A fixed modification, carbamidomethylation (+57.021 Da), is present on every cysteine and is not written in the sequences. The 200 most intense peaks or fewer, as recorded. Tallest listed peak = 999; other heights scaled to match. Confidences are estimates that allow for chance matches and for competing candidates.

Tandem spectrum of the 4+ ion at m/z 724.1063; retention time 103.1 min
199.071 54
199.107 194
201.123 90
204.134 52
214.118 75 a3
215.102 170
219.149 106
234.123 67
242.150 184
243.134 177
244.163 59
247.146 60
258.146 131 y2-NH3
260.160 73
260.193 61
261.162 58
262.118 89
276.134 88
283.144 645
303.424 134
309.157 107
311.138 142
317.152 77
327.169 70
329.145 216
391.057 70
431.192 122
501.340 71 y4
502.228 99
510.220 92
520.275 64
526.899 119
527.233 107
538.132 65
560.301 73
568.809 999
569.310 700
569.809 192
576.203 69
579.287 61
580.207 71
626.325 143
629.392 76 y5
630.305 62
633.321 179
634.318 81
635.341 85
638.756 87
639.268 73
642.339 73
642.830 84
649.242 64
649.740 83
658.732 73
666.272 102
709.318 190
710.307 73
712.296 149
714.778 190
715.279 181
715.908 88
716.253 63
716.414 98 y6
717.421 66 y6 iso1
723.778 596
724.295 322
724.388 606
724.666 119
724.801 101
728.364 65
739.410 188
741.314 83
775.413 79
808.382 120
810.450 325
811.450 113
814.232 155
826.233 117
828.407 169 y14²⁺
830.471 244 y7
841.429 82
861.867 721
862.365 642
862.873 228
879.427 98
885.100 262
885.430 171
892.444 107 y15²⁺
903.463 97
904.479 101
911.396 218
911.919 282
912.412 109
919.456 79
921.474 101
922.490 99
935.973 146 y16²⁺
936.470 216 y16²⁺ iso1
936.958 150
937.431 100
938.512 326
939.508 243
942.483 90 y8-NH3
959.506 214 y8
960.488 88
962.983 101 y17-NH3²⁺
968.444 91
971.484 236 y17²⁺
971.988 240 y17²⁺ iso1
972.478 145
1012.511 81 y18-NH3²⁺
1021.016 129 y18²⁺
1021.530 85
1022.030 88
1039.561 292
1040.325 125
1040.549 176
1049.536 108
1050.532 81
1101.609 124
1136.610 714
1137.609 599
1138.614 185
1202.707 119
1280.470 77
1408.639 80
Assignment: SGPPGEEAQVASQFIADVIENSQIIQK + a calcium ion in place of two protons (+37.947 Da) (site open) (0.40) / none of these (0.60)
Measured neutral mass: 2892.396 Da

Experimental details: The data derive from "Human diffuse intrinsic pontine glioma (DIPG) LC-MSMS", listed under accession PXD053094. Species: Homo sapiens. The sample: material: anti-Flag immunoprecipitate from whole-cell lysate; extract: Flag affinity pull-down, SDS-PAGE gel bands. Protein cleavage by trypsin. Precursors were fragmented using HCD; instrument: Q Exactive HF.